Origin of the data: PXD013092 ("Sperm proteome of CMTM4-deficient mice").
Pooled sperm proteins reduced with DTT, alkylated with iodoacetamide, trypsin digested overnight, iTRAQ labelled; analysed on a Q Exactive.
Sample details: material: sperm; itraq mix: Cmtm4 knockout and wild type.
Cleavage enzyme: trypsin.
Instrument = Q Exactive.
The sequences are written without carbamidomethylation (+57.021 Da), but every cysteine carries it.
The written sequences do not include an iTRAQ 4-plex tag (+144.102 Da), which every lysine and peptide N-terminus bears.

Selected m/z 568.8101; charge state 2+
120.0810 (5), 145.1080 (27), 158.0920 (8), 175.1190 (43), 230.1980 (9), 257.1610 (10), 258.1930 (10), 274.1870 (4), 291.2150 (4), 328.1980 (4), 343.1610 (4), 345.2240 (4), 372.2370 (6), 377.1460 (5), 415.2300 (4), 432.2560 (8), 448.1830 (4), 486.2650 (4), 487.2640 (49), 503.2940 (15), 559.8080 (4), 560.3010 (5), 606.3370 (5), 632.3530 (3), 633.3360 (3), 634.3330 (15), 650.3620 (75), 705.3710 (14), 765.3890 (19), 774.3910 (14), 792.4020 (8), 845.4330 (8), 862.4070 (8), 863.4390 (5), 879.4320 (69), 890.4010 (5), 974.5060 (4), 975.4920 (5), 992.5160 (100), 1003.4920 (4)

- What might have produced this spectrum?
  LNDFASAVR [firm]

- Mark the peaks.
  650.3620 (y6) | 879.4320 (y8) | 487.2640 (b3) | 175.1190 (y1) | 145.1080 (cleaved tag) | 765.3890 (y7) | 634.3330 (b4) | 503.2940 (y5) | 774.3910 (b6-H2O) | 705.3710 (b5) | 258.1930 (b1) | 257.1610 (y2-NH3) | 230.1980 (a1) | 862.4070 (y8-NH3) | 432.2560 (y4) | 792.4020 (b6) | 845.4330 (b7-H2O) | 158.0920 (y1-NH3) | 372.2370 (b2) | 377.1460 (internal NDF) | 120.0810 (imm F) | 863.4390 (b7) | 606.3370 (a4) | 560.3010 (prec-NH3 2+) | 328.1980 (y3-NH3) | 345.2240 (y3) | 559.8080 (prec-H2O 2+) | 415.2300 (y4-NH3) | 274.1870 (y2) | 486.2650 (y5-NH3) | 448.1830 (internal NDFA) | 633.3360 (y6-NH3) | 632.3530 (y6-H2O)

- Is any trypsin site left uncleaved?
  No.

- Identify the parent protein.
  Cytochrome c oxidase subunit 5A, mitochondrial (Cox5a, P12787), residues 95 to 103.

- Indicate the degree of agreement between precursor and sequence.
  Theoretical m/z 568.8127; mass error -4.5 ppm.